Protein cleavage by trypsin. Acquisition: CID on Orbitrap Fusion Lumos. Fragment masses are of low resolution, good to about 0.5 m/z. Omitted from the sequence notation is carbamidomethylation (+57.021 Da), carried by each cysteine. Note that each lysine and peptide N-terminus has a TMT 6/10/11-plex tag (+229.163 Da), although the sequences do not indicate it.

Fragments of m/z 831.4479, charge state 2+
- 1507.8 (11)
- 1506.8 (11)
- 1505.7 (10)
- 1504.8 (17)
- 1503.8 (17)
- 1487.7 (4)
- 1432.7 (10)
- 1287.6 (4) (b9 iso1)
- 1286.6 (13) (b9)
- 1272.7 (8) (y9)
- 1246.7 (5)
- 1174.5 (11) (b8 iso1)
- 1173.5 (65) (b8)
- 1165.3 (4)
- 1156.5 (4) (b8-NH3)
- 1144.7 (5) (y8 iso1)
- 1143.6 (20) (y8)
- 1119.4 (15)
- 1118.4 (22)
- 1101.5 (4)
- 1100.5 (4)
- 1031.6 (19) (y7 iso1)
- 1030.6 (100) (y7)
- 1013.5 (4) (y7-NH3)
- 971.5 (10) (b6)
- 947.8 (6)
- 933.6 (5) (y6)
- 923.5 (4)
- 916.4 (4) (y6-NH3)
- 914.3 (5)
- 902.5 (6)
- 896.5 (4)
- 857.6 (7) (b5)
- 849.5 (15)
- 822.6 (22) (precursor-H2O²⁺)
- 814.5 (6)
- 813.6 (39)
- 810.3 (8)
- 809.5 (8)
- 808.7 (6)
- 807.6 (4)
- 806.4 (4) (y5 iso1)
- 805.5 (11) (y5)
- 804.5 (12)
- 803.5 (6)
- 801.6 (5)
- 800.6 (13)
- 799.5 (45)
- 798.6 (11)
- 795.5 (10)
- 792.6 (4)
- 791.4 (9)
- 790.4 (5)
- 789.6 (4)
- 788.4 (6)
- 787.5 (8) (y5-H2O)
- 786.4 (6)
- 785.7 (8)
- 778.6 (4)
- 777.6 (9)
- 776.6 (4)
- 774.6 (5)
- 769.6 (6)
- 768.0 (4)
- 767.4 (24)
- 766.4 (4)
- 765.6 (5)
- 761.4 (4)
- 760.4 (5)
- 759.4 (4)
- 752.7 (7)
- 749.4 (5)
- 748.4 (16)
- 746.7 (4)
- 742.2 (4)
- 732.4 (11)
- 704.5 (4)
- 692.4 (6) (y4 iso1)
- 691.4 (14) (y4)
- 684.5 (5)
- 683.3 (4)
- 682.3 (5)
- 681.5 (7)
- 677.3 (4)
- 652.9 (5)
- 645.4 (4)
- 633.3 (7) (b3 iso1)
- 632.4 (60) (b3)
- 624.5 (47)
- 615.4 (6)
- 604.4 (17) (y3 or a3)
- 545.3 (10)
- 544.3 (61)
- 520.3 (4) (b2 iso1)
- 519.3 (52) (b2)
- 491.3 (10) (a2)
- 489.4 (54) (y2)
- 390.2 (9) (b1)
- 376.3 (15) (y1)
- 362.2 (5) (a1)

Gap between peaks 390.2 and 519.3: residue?
The spacing of 129.1 matches glutamate (E), whose residue mass is 129.0.

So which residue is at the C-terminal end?
K, lysine.

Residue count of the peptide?
Length: 10 residues.

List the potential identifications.
CELPQNSDIK
Confidence: 0.99

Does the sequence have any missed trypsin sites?
None present.